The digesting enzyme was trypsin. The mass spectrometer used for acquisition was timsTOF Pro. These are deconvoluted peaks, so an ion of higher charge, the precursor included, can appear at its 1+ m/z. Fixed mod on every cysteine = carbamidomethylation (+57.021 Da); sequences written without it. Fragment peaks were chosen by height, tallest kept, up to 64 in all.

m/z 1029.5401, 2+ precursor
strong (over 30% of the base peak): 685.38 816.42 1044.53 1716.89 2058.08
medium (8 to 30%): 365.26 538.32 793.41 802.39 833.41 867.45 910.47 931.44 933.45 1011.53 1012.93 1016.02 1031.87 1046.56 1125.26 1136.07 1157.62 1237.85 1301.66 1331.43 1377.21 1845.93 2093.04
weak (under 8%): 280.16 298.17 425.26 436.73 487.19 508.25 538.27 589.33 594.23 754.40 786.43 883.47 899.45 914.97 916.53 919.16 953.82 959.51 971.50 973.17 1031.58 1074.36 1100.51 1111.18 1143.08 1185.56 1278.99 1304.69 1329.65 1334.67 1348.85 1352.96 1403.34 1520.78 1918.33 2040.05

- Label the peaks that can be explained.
  425.26 y3
685.38 y5
816.42 y6
931.44 y7
1044.53 y8
1157.62 y9
1304.69 y10
1716.89 y14
1845.93 y15
538.32 b5
754.40 b7
883.47 b8-H2O
2058.08 prec

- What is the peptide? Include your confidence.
  1) LVEPVTDFLLDMPYHIR: 99%

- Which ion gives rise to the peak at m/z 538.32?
  The ion at m/z 538.32 is b5, corresponding to the first 5 residues (LVEPV), charge 1+.

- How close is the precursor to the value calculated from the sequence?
  Since the calculated m/z is 1029.5401, the error works out to 0.0 ppm.

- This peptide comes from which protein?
  Platelet-derived growth factor receptor beta (PDGFRB, P09619), residues 257 to 273.

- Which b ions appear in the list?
  b5 and b7.